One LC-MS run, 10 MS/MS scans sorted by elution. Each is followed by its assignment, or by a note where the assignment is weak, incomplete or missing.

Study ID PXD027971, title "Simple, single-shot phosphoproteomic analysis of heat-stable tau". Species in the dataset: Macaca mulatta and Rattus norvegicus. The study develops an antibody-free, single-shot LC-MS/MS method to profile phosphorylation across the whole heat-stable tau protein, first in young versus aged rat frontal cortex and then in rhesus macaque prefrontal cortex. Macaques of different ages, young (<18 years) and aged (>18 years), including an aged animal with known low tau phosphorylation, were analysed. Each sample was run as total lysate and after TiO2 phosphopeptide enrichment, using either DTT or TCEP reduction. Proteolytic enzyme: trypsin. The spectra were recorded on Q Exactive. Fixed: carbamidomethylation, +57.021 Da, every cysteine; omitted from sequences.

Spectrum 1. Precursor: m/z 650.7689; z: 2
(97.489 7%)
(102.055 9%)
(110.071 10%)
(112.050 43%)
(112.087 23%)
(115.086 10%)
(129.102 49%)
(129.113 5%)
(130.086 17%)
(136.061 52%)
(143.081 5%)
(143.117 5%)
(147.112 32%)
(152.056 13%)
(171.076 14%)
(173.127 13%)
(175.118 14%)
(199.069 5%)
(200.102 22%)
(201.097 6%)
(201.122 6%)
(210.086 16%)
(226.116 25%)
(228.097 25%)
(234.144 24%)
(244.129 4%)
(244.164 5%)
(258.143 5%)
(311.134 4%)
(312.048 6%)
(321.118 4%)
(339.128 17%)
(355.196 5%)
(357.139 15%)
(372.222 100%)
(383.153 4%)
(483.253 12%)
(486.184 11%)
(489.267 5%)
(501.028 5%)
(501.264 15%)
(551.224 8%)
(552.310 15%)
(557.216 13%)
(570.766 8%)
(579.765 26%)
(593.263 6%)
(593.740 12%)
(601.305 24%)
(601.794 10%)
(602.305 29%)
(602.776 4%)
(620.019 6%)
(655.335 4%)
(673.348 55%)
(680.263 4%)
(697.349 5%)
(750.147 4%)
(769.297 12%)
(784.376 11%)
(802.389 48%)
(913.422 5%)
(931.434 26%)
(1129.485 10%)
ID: TS(+79.97)TEEATEPQK, probability 90%; T(+79.97)STEEATEPQK, probability 10%
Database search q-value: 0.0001
Residues whose order the peaks leave open: T1-T3, A6-T7, P9-Q10
Ions assigned, taking the likeliest candidate: 102.06 [immonium E] | 129.10 [y1-H2O] | 130.09 [y1-NH3] | 147.11 [y1] | 171.08 [b2-H3PO4] | 258.14 [y2-NH3] | 355.20 [y3-NH3] | 372.22 [y3] | 483.25 [y4-H2O] | 501.26 [y4] | 655.34 [y6-H2O] | 673.35 [y6] | 784.38 [y7-H2O] | 802.39 [y7] | 913.42 [y8-H2O] | 931.43 [y8]

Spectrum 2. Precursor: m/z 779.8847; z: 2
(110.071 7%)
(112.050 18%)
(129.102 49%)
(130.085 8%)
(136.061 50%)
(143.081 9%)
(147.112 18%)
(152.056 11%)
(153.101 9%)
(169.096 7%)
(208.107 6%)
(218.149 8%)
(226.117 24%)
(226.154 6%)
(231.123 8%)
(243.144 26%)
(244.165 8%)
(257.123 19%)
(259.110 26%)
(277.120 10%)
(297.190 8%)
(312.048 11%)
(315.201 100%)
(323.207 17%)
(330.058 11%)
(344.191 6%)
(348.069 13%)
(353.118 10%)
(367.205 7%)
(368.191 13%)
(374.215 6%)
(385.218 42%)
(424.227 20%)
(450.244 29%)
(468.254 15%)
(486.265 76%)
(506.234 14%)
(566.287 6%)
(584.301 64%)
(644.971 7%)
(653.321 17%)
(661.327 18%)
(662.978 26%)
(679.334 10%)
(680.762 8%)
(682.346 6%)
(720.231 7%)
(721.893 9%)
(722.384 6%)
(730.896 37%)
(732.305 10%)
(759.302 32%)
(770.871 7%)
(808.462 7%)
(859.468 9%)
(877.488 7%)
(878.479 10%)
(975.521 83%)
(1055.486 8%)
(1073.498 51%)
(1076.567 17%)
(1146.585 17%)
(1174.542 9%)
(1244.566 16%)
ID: AANKTPPKS(+79.97)PGDPAK, probability 99%
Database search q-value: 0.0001
From protein: Tubulin polymerization-promoting protein (Tppp, D3ZQL7)
Residues whose order the peaks leave open: P6-K8, P10-D12
Ions assigned: 129.10 [y1-H2O] | 130.09 [y1-NH3] | 143.08 [b2] | 147.11 [y1] | 169.10 [int PA] | 218.15 [y2] | 226.15 [int PK] | 243.14 [int NK] | 257.12 [b3] | 297.19 [y3-H2O] | 315.20 [y3] | 323.21 [int PPK] | 344.19 [int NKT] | 367.21 [b4-H2O] | 368.19 [b4-NH3] | 385.22 [b4] | 468.25 [b5-H2O] | 486.27 [b5] | 566.29 [b6-NH3] | 584.30 [y6] | 653.32 [y7-H3PO4] | 730.90 [precursor-H3PO4++] | 770.87 [precursor-H2O++] | 808.46 [b8] | 877.49 [b9-H3PO4] | 975.52 [y10-H3PO4] | 1055.49 [b10-NH3] | 1073.50 [y10] | 1076.57 [y11-H3PO4] | 1146.59 [b12-H3PO4] | 1174.54 [y11] | 1244.57 [b12]

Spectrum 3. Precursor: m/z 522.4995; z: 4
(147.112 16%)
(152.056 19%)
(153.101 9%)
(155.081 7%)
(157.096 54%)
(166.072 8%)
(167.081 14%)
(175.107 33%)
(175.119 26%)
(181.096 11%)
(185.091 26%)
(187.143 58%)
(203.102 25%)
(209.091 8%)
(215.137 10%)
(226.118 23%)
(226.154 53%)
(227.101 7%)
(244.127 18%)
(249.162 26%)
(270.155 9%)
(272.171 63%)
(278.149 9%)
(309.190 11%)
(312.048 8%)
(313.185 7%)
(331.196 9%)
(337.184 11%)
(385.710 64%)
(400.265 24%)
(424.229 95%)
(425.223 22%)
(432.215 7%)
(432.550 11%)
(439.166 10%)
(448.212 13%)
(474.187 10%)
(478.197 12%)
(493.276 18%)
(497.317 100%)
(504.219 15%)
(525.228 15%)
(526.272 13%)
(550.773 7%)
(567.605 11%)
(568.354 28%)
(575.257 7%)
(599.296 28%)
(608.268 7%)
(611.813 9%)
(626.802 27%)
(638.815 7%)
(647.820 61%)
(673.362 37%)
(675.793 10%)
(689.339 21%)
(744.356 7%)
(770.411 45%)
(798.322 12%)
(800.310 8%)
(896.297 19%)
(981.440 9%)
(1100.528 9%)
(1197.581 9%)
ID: TTPSPKT(+79.97)PPGSGEPPKSGER, probability 95%
Residues whose order the peaks leave open: P3-S4, P5-T7, G10-E13, P15-K16, G18-E19
Ions assigned: 175.11 [a2] | 175.12 [y1] | 181.10 [y3++] | 185.09 [b2-H2O] | 203.10 [b2] | 313.19 [int SPK] | 337.18 [y6++] | 385.71 [y7++] | 432.22 [y13+++] | 448.21 [y4] | 504.22 [int PKT(+79.97)P] | 525.23 [int PPGSGE] | 550.77 [y11++] | 567.61 [y16+++] | 599.30 [y12++] | 638.82 [y13-H2O++] | 647.82 [y13++] | 673.36 [y6] | 689.34 [y14-H3PO4++] | 770.41 [y7] | 1100.53 [y11] | 1197.58 [y12]

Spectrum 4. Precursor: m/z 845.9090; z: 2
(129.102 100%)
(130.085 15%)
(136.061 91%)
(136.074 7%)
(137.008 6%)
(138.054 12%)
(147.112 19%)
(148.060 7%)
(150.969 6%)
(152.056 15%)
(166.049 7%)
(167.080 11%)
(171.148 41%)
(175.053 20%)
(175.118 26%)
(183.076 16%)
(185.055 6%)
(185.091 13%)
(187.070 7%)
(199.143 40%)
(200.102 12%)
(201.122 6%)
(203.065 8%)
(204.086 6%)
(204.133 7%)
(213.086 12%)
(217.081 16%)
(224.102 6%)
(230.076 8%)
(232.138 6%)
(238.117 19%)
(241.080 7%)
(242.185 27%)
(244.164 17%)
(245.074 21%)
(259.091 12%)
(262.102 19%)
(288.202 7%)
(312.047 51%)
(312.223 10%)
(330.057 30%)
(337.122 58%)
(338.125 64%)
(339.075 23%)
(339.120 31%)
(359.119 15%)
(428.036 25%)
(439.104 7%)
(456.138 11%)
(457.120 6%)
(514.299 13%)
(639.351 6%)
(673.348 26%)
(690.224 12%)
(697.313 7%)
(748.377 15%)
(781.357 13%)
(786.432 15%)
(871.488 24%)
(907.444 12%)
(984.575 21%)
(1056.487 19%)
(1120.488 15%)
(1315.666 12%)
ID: VVLKSDTQLSEDNNE, probability 99%
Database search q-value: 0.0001
From protein: Ankyrin 2 (Ank2, F1M9N9)
Residues whose order the peaks leave open: K4-Q8, S10-D12
Ions assigned: 148.06 [y1] | 171.15 [a2] | 199.14 [b2] | 245.07 [y2-NH3] | 262.10 [y2] | 312.22 [b3] | 359.12 [y3-NH3] | 690.22 [y6-NH3] | 871.49 [b8] | 984.58 [b9] | 1315.67 [b12]

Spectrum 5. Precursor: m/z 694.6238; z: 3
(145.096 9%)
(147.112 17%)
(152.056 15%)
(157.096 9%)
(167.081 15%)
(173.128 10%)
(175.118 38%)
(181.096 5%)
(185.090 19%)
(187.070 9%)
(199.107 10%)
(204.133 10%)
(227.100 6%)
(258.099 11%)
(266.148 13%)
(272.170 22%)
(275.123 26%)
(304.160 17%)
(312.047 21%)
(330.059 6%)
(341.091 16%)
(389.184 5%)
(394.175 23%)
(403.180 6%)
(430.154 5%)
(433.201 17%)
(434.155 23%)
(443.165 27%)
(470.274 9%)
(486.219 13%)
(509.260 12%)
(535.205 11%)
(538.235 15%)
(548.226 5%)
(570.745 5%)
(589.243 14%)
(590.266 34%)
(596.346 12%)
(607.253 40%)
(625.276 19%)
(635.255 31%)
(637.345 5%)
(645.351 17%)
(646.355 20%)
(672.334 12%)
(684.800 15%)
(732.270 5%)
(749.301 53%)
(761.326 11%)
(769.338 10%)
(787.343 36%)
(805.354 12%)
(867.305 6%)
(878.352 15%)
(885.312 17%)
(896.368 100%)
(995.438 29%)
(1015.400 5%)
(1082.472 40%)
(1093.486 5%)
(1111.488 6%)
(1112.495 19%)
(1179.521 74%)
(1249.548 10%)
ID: ERDHS(+79.97)PTPSVFNSDEER, probability 90%; ERDHSPT(+79.97)PSVFNSDEER, probability 5%
Residues whose order the peaks leave open: E1-H4, S5-T7
Ions assigned, taking the likeliest candidate: 157.10 [int PS-CO] | 167.08 [int PS-H2O] | 175.12 [y1] | 181.10 [int PT-H2O] | 185.09 [int PS] | 199.11 [int PT] | 304.16 [y2] | 403.18 [b7-H3PO4++] | 433.20 [y3] | 443.17 [b7-H2O++] | 535.21 [b9-H2O++] | 538.24 [b4] | 548.23 [y4] | 590.27 [y10++] | 607.25 [b5-H3PO4] | 635.26 [y5] | 732.27 [y6-NH3] | 749.30 [y6] | 805.35 [b7-H3PO4] | 878.35 [y7-H2O] | 885.31 [b7-H2O] | 896.37 [y7] | 995.44 [y8] | 1082.47 [y9] | 1179.52 [y10]

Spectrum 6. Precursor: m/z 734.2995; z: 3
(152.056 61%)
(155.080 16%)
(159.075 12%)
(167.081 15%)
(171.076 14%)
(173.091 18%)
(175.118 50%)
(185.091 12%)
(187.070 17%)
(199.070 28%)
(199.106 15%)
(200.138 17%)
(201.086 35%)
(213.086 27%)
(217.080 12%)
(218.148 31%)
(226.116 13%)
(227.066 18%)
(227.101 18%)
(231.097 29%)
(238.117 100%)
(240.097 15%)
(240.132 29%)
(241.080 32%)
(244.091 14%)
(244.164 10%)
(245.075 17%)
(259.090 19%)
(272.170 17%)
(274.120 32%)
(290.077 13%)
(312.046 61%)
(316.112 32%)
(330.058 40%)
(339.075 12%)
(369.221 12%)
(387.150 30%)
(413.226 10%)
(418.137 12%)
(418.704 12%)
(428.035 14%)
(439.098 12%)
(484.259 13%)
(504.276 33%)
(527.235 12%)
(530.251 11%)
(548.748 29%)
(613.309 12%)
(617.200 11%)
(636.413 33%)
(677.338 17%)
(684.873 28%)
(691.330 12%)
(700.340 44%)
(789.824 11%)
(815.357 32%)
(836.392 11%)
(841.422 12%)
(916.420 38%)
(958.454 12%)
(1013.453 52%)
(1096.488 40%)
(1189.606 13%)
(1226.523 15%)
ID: ICEQFEAET(+79.97)PTDSEATHR, probability 99%
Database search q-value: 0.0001
Residues whose order the peaks leave open: I1-C2, E3-T9, T16-H17
Ions assigned: 175.12 [y1] | 274.12 [b2] | 413.23 [y3] | 418.14 [int CEQ] | 484.26 [y4] | 548.75 [y10-H3PO4++] | 613.31 [y5] | 700.34 [y6] | 815.36 [y7] | 916.42 [y8] | 1013.45 [y9] | 1096.49 [y10-H3PO4]

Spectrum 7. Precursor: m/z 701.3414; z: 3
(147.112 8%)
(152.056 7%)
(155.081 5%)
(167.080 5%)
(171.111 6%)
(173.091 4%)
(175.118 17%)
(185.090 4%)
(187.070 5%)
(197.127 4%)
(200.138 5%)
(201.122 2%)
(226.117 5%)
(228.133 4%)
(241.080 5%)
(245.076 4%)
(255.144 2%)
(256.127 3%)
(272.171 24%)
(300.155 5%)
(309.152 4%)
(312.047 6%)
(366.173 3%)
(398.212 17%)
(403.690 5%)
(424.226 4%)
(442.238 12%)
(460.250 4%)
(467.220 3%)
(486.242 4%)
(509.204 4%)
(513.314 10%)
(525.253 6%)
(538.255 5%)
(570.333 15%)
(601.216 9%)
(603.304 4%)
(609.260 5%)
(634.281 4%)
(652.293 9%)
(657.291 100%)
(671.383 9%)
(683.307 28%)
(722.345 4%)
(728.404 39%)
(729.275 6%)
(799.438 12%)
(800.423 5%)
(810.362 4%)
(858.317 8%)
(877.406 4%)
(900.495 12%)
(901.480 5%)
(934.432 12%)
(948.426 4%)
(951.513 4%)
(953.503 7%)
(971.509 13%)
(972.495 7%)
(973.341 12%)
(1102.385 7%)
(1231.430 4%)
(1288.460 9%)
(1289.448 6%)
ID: AS(+79.97)PAGTAGGPGAGVATAGTGPVAAR, probability 85%; ASPAGT(+79.97)AGGPGAGVATAGTGPVAAR, probability 10%
From protein: Transcription initiation factor TFIID subunit 10 (Taf10, A6I7M8)
Residues whose order the peaks leave open: A1-A15, P21-A24
Ions assigned, taking the likeliest candidate: 175.12 [y1] | 226.12 [int PAG] | 228.13 [int AGV] | 256.13 [int TGP] | 309.15 [b4-H3PO4] | 366.17 [b5-H3PO4] | 442.24 [y10-NH3++] | 467.22 [b6-H3PO4] | 513.31 [y5] | 538.26 [b7-H3PO4] | 570.33 [y6] | 652.29 [b9-H3PO4] | 671.38 [y7] | 728.40 [y8] | 799.44 [y9] | 877.41 [b12-H3PO4] | 900.50 [y10] | 934.43 [b13-H3PO4] | 953.50 [y11-H2O]

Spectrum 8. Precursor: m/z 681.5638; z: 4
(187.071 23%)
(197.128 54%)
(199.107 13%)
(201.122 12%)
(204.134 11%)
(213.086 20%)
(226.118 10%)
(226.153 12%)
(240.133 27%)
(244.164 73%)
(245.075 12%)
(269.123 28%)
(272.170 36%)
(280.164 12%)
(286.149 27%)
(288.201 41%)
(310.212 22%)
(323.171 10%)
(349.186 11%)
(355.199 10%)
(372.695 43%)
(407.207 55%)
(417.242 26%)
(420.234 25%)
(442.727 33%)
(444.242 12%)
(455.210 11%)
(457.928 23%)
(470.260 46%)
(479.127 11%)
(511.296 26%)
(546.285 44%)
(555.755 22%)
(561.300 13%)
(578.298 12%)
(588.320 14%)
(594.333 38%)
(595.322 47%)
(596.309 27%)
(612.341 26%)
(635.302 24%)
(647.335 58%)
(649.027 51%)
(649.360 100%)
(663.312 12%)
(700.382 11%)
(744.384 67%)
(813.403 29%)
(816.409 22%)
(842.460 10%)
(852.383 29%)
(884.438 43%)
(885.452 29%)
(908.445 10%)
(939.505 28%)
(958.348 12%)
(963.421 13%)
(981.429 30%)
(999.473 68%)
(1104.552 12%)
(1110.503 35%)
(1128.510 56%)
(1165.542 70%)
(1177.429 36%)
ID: ERPKTPPSNLS(+79.97)PIEDAS(+79.97)PTEELR, probability 70%; ERPKTPPS(+79.97)NLSPIEDAS(+79.97)PTEELR, probability 25%
Ions assigned, taking the likeliest candidate: 187.07 [int DA] | 199.11 [int TP] | 226.15 [int PK] | 245.08 [int ED] | 269.12 [b2-NH3] | 286.15 [b2] | 288.20 [y2] | 355.20 [b6++] | 372.70 [y6++] | 407.21 [y7-H3PO4++] | 417.24 [y3] | 442.73 [y8-H3PO4++] | 455.21 [int PIED] | 511.30 [b4] | 546.29 [y4] | 594.33 [b5-H2O] | 595.32 [b5-NH3] | 612.34 [b5] | 635.30 [b11-H2O++] | 647.34 [y5] | 700.38 [b13-H3PO4++] | 744.38 [y6] | 813.40 [y7-H3PO4] | 884.44 [y8-H3PO4] | 999.47 [y9-H3PO4] | 1128.51 [y10-H3PO4]

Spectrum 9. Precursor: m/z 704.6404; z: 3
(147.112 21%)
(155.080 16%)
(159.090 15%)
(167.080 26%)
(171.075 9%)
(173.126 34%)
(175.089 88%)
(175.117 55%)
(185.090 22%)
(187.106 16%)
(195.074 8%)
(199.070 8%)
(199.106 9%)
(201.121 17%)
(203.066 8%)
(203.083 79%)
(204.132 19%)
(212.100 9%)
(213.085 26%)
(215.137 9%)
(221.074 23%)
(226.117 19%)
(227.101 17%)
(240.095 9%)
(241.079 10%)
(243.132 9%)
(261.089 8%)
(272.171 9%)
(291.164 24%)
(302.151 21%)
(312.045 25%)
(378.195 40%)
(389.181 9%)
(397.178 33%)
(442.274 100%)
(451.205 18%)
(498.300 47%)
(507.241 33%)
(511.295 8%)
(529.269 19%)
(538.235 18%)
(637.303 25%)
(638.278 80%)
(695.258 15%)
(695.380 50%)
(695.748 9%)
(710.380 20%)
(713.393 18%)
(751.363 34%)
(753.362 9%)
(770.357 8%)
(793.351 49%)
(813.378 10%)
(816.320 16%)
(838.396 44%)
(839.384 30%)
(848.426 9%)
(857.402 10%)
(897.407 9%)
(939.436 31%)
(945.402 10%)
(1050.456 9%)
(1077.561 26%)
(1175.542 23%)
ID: AMVSPFHS(+79.97)PPSTPSS(+79.97)PGIR, probability 90%; AMVSPFHSPPST(+79.97)PSS(+79.97)PGIR, probability 5%
From protein: RCSD domain containing 1 (Rcsd1, A0A8I5YCC4)
Residues whose order the peaks leave open: A1-M2, P5-H7, P9-T12, P13-S15, P16-I18
Ions assigned, taking the likeliest candidate: 175.09 [a2] | 175.12 [y1] | 203.08 [b2] | 302.15 [b3] | 389.18 [b4] | 397.18 [y7++] | 442.27 [y4] | 511.30 [y5-H3PO4] | 695.38 [y7-H3PO4] | 770.36 [b7] | 793.35 [y7] | 839.38 [b8-H3PO4] | 1077.56 [y11-H3PO4] | 1175.54 [y11]

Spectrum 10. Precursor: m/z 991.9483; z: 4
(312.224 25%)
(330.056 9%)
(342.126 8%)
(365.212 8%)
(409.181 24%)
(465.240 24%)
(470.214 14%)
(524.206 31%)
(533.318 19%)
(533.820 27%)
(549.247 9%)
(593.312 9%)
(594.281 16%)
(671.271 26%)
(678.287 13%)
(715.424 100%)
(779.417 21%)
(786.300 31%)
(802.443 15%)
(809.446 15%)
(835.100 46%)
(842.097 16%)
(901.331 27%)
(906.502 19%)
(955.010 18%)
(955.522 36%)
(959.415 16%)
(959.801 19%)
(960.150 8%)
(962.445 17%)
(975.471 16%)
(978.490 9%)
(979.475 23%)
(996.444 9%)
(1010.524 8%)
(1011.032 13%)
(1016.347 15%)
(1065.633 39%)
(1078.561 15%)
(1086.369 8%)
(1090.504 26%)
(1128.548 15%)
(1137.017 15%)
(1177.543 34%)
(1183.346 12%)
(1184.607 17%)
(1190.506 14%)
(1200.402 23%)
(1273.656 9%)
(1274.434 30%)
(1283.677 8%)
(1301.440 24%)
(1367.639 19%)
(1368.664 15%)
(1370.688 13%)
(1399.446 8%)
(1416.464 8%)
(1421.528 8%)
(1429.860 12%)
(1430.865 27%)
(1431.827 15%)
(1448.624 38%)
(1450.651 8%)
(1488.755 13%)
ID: LVVPNKGYSSLDQSPDEKPLVALDTDS(+79.97)DDDFDM(+15.99)SR, probability 90%
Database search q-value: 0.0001
Residues whose order the peaks leave open: L1-V3, P4-D12, Q13-S14, P15-K18, P19-D26, M33-R35
Ions assigned: 312.22 [b3] | 342.13 [int PDE] | 409.18 [y3] | 524.21 [y4] | 671.27 [y5] | 786.30 [y6] | 901.33 [y7] | 979.48 [b18++] | 1016.35 [y8] | 1183.35 [y9] | 1200.40 [y10-H3PO4] | 1273.66 [b12] | 1301.44 [y11-H3PO4] | 1416.46 [y12-H3PO4] | 1488.76 [b14]